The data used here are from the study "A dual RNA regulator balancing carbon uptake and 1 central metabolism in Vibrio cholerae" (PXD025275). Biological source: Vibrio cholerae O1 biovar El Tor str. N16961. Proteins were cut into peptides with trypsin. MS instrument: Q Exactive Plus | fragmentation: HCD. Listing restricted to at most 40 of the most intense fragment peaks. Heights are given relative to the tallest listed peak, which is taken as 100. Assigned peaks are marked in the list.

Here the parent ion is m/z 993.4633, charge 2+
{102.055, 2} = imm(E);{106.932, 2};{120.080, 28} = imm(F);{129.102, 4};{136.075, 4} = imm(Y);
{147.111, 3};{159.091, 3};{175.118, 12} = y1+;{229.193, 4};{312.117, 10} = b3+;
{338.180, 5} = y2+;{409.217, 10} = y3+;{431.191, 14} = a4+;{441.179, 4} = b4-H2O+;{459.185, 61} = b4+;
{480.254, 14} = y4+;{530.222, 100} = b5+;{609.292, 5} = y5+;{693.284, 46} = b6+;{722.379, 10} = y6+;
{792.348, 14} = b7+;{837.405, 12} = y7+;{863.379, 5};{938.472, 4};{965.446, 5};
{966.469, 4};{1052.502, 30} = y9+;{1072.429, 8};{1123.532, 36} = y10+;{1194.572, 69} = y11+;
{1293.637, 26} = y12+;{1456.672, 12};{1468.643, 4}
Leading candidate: [Gln->pyro-Glu]-QAEFAYVAASQDLEAAYR
Match probability: 0.99
Monoisotopic mass: 1984.9167 Da
Error: -2.3 ppm
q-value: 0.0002
From protein: Outer membrane protein TolC (tolC, Q9K2Y1)